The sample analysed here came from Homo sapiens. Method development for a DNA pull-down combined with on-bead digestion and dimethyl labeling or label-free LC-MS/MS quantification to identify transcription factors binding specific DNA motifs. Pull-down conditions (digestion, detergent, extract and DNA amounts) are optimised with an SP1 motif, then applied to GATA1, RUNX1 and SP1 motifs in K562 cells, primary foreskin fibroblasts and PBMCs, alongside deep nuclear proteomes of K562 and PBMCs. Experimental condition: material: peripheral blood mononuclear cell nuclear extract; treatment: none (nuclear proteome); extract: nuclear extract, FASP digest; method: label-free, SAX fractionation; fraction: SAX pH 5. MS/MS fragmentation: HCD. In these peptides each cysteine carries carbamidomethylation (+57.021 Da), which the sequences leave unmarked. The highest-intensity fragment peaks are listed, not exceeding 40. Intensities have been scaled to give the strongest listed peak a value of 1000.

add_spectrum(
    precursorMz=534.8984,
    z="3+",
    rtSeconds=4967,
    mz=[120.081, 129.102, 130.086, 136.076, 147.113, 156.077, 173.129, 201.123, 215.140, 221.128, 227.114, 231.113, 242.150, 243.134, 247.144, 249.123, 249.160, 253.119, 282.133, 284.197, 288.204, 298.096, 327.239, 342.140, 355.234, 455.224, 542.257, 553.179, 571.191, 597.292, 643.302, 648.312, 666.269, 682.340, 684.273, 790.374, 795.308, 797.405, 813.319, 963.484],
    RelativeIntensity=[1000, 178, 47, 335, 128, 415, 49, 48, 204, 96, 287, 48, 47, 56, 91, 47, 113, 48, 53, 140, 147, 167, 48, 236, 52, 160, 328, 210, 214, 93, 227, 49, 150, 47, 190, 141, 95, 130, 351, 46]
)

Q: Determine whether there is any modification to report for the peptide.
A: No, there is none to report.

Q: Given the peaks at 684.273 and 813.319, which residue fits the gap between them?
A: Spacing 129.046 -> glutamate (E), residue mass 129.043.

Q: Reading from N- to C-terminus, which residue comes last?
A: That is histidine (H).

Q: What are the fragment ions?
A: 156.077 -> y1, 227.114 -> y2, 342.140 -> y3, 455.224 -> y4, 542.257 -> y5, 643.302 -> y6, 790.374 -> y7, 298.096 -> b2, 571.191 -> b5, 684.273 -> b6, 813.319 -> b7, 553.179 -> b5-18, 666.269 -> b6-18, 795.308 -> b7-18, 173.129 -> int SI-28, 201.123 -> int SI, 215.140 -> int TI, 221.128 -> int FT-28, 231.113 -> int FT-18, 243.134 -> int IE, 249.123 -> int FT, 120.081 -> imm. F

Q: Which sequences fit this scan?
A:
- CHDGTIEFTSIDAH: high

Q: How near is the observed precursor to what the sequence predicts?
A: The error is -2.9 ppm relative to the theoretical m/z of 534.9000.

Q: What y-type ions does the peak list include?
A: y1, y2, y3, y4, y5, y6 and y7.

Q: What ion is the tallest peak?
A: For m/z 120.081, the assignment is imm. F: the immonium ion of phenylalanine.